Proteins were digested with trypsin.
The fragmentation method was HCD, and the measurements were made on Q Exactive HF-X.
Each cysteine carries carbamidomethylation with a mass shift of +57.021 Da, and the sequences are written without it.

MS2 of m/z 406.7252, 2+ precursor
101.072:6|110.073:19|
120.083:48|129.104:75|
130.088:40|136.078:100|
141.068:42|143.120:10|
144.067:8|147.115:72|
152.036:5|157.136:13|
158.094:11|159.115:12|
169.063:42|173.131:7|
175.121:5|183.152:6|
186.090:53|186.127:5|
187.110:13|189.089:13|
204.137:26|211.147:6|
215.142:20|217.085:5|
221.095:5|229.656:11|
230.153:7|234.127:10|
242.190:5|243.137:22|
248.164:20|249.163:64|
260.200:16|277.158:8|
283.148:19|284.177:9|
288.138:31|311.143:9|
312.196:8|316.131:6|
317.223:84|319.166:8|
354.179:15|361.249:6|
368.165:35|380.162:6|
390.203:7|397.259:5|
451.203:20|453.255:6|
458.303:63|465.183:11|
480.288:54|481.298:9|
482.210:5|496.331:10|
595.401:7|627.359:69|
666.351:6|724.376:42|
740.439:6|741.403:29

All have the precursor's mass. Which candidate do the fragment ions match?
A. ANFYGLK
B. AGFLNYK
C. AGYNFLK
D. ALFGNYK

Candidate A, ANFYGLK. Matched b and y ions stand at 7 for A, 2 for B, 3 for C and 2 for D.

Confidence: very high
Identified fragments: 147.12 = y1, 260.20 = y2, 317.22 = y3, 480.29 = y4, 627.36 = y5, 741.40 = y6, 186.09 = b2, 129.10 = y1-H2O, 130.09 = y1-NH3, 242.19 = y2-H2O, 724.38 = y6-NH3, 169.06 = b2-NH3, 316.13 = b3-NH3, 158.09 = a2, 221.10 = int YG, 283.15 = int FY-CO, 311.14 = int FY, 368.17 = int FYG, 482.21 = int NFYG, 120.08 = Imm-F, 136.08 = Imm-Y